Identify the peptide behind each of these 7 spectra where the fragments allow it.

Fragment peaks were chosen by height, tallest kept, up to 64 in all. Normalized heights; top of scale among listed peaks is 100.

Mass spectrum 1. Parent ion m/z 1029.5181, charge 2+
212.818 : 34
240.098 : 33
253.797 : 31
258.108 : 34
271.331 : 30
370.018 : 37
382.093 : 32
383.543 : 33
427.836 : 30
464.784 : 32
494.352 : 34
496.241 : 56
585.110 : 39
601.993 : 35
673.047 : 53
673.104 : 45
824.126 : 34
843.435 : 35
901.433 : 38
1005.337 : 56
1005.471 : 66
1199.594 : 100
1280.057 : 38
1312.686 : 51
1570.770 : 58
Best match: TSSLVEELGQIEYIFSDK 90%
Peak annotations: b3-H2O 258.108 | y4 496.241 | y7 901.433 | y10 1199.594 | y11 1312.686 | y13 1570.770

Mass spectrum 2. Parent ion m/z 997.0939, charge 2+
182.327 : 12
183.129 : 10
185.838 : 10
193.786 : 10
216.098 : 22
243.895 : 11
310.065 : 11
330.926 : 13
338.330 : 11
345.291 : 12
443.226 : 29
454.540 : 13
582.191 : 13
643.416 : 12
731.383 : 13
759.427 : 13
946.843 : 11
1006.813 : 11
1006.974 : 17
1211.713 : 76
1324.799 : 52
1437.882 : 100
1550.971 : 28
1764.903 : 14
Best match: NTNLILIQNGLGVLELLR 90%
Peak annotations: b2 216.098 | b4 443.226 | y5 643.416 | y11 1211.713 | y12 1324.799 | y13 1437.882 | y14 1550.971

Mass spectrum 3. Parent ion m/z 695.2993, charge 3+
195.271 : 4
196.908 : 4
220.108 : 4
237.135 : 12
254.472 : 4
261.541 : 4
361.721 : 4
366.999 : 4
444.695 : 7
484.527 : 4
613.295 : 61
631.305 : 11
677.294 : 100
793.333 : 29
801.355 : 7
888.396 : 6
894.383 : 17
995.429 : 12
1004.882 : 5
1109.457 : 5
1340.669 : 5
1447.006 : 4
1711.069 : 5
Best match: VHSEFSNSSNTTGSEEESR 90%
Peak annotations: b2 237.135 | b8^2 444.695 | y7 793.333 | b7 801.355 | b8 888.396 | y8 894.383 | y9 995.429 | y10 1109.457

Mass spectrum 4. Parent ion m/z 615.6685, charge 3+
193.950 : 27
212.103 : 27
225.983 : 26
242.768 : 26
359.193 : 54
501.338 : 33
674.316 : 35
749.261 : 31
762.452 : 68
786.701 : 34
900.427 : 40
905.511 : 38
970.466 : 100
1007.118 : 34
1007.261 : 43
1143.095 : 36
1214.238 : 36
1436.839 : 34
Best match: DLSHFGEIALNFLQIK 60%
Peak annotations: y4 501.338 | y6 762.452 | b9 970.466

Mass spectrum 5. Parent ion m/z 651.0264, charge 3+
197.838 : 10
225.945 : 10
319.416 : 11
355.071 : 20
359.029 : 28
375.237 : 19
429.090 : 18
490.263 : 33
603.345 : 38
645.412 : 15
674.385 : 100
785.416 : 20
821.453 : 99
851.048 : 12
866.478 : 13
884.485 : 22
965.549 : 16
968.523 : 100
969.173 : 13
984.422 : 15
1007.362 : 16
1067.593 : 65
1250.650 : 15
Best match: IATNSNLAVVFFAIDSLR 90%
Peak annotations: y3 375.237 | y4 490.263 | y5 603.345 | y6 674.385 | b8 785.416 | y7 821.453 | b9-H2O 866.478 | b9 884.485 | b10-H2O 965.549 | y8 968.523 | y9 1067.593

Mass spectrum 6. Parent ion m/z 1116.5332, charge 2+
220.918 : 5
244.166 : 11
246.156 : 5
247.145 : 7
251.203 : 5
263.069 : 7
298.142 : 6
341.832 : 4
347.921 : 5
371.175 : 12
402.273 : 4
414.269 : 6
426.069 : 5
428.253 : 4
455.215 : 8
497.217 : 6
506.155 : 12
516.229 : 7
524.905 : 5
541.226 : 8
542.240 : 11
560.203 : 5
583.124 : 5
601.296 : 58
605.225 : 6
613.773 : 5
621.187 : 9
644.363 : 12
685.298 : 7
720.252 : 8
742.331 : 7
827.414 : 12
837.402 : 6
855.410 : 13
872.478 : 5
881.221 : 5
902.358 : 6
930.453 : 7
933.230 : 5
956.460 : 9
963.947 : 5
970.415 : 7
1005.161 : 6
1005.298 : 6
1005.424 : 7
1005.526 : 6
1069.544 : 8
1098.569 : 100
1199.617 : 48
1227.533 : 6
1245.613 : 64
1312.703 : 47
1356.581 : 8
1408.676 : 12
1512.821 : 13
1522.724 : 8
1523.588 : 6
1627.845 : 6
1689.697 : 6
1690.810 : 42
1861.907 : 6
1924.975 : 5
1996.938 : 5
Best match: VDM[+15.9949]NEDSILTPELDETGLPK 90%
Peak annotations: y2 244.166 | b3-CH4SO 298.142 | y4 414.269 | int. PELD 455.215 | int. DM[+15.9949]NE 506.155 | b5-CH4SO 541.226 | b5 605.225 | y6 644.363 | b6 720.252 | y8 872.478 | b8-H2O 902.358 | y10 1098.569 | y11 1199.617 | y12 1312.703 | y14 1512.821 | y15 1627.845

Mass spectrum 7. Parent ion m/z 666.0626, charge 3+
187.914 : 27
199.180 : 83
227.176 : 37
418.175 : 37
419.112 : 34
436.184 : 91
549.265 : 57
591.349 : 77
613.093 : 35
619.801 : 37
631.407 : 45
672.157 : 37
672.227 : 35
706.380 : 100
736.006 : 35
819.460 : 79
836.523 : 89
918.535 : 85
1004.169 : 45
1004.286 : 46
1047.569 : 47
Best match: LLSQIPLALEVLDFPTVK 90%
Peak annotations: a2 199.180 | b2 227.176 | y5 591.349 | y6 706.380 | y7 819.460 | b8 836.523 | y8 918.535 | y9 1047.569

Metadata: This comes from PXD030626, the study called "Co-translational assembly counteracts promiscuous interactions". Sampled organism(s): Saccharomyces cerevisiae. Protease used: trypsin. Instrument used: Orbitrap Fusion Lumos. Fragment peaks have been charge-reduced to 1+ wherever their charge could be determined.